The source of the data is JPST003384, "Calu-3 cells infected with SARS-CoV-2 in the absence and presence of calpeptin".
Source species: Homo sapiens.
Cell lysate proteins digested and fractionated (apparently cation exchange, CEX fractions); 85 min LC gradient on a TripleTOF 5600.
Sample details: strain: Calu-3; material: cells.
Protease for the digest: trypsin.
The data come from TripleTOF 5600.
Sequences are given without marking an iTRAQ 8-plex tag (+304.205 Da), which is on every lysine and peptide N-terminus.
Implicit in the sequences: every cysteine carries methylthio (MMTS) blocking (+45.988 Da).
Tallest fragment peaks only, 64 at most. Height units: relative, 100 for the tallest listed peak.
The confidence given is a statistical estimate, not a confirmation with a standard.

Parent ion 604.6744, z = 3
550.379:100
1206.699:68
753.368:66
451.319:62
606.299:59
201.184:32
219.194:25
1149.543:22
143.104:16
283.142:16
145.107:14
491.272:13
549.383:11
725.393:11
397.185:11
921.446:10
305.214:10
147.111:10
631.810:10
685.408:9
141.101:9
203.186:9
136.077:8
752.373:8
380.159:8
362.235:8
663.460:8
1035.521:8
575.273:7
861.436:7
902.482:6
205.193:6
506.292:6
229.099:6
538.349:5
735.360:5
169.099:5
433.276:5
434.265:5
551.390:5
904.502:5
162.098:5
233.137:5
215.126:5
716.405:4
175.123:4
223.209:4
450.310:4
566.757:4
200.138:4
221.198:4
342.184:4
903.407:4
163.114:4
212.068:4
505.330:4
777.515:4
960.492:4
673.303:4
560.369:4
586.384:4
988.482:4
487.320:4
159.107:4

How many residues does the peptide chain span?
Length: 11 residues.

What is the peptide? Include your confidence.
{"GEDFPANNIVK": "very high"}

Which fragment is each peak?
  451.319 y1
  550.379 y2
  663.460 y3
  777.515 y4
  1206.699 y8
  362.235 b1
  491.272 b2
  606.299 b3
  753.368 b4
  921.446 b6
  1035.521 b7
  1149.543 b8
  735.360 b4-H2O

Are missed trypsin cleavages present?
None.

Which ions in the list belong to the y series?
y1, y2, y3, y4 and y8.